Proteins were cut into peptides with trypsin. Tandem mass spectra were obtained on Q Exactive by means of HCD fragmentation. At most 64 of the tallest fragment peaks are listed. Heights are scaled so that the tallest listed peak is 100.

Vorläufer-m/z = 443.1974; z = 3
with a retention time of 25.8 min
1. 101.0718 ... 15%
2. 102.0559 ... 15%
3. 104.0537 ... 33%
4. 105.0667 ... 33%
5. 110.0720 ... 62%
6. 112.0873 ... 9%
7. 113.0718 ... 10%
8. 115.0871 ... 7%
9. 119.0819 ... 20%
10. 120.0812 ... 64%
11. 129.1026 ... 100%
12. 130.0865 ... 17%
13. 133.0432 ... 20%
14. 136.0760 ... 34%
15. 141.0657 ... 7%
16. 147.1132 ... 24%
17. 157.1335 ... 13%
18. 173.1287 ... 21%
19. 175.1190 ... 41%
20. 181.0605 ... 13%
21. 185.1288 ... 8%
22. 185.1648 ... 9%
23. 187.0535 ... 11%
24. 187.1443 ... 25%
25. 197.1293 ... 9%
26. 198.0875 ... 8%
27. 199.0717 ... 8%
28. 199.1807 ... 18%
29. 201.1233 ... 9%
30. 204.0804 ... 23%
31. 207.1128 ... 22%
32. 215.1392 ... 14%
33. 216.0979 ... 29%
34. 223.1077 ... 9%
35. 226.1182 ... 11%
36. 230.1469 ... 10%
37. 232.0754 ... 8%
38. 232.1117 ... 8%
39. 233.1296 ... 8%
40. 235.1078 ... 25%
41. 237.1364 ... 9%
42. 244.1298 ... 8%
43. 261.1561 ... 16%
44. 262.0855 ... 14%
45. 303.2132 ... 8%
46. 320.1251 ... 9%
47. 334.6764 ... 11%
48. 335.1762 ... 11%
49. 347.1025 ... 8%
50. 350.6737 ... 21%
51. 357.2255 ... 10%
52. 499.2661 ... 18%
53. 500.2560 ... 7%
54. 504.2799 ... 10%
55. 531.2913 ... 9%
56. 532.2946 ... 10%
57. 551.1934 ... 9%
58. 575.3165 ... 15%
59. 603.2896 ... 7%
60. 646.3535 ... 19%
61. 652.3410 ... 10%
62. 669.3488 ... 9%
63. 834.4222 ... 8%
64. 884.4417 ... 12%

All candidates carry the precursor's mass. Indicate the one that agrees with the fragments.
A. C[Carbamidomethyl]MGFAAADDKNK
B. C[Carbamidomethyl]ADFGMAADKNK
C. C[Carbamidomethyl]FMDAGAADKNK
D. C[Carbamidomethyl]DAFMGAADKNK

Candidate B. b and y ions matched: 3 for A, 9 for B, 5 for C and 7 for D.

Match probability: 0.99
Fragment matches:
- M immonium, 104.0537
- F immonium, 120.0812
- y1-H2O, 129.1026
- y1-NH3, 130.0865
- a1, 133.0432
- y1, 147.1132
- a2, 204.0804
- b2, 232.0754
- y2-NH3, 244.1298
- y2, 261.1561
- internal-DFG, 320.1251
- b3, 347.1025
- y4, 504.2799
- b5, 551.1934
- y5, 575.3165
- y6, 646.3535
- y8, 834.4222